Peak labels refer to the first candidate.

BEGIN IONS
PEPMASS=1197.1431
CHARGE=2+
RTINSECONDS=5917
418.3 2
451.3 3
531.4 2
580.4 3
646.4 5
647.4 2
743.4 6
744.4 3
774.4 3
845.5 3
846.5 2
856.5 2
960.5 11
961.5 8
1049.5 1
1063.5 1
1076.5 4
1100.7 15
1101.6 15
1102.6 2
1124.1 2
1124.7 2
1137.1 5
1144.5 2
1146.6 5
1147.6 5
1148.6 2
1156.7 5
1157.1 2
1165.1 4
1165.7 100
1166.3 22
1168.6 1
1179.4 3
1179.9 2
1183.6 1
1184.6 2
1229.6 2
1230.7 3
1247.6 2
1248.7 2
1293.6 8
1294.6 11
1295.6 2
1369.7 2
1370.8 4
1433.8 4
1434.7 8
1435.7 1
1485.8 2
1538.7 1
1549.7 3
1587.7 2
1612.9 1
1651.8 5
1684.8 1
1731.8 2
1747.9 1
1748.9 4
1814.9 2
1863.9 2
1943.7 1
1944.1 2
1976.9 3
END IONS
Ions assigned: 1100.7 = y6, 960.5 = b6, 1293.6 = b8, 961.5 = b6 13C, 743.4 = y3, 1146.6 = b7, 646.4 = b3, 1147.6 = b7 13C, 1433.8 = y8, 1230.7 = y7-NH3, 744.4 = y3 13C, 451.3 = y1, 774.4 = b4, 845.5 = b5, 580.4 = y2, 856.5 = y4, 1229.6 = y7-H2O, 418.3 = b1, 647.4 = b3 13C, 531.4 = b2
Match: (tmtpro)-ILDQADWM(ox)PFLYEK(tmtpro) (99%)
PTMs: a TMTpro tag on the N-terminus, oxidation on M8 and a TMTpro tag on K14
Chemical formula: C100[13C]14H171N19[15N]4O30S
Calculated mass: 2392.2634 Da
Share of listed intensity explained: 28%
Bond coverage: 12 of 13
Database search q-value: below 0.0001
From protein: Oligopeptide ABC transporter, periplasmic oligopeptide-binding protein OppA (KY5_5630, A0A291QGG7)
Position in protein: 540-553
Species: Streptomyces formicae
Measured neutral mass: 2392.272 Da
Order not shown by the fragments: P9-F10

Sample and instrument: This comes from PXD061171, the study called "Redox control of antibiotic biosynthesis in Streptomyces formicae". Species sampled: Streptomyces formicae. Recorded for this sample: material: whole-cell biomass; medium: SFM agar; time: 5 days growth. The proteins underwent trypsin digestion. Instrument = Orbitrap Eclipse; fragmentation = CID. The fragment scans are low resolution (about ±0.5 m/z).